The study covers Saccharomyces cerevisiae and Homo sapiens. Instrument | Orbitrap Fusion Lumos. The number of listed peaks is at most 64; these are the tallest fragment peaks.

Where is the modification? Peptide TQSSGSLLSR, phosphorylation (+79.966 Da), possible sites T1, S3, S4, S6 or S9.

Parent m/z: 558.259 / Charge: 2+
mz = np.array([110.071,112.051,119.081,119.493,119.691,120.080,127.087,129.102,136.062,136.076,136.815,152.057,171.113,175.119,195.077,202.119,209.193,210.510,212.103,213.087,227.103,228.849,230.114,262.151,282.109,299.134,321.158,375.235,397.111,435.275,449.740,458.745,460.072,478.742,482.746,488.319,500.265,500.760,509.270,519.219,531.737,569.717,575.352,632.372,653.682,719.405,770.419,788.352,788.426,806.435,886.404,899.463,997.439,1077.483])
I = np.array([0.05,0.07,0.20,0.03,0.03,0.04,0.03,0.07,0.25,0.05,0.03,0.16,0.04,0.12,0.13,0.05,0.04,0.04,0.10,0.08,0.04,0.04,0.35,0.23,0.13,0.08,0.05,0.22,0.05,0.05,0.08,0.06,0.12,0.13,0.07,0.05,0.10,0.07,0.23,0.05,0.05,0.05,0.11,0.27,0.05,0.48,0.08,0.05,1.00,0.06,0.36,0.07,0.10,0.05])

The answer is S3, corresponding to TQS[Phospho]SGSLLSR. A modification at S3 accounts for b3+ at 397.111 and y7+ at 719.405, whereas one at S4 does not. Fits S3, not T1: b2+ at 230.114 and y8+ at 886.404. The site that agrees with y5+ at 575.352, y6+ at 632.372 and y7+ at 719.405 is S3 and not S6.

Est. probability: 0.99
Assigned peaks:
  175.119 y1+
  202.119 a2+
  212.103 b2-H2O+
  213.087 b2-NH3+
  230.114 b2+
  262.151 y2+
  299.134 b3-H3PO4+
  375.235 y3+
  397.111 b3+
  458.745 y9-H3PO4++
  488.319 y4+
  509.270 precursor-H3PO4++
  575.352 y5+
  632.372 y6+
  719.405 y7+
  788.426 y8-H3PO4+
  886.404 y8+
  997.439 y9-NH3+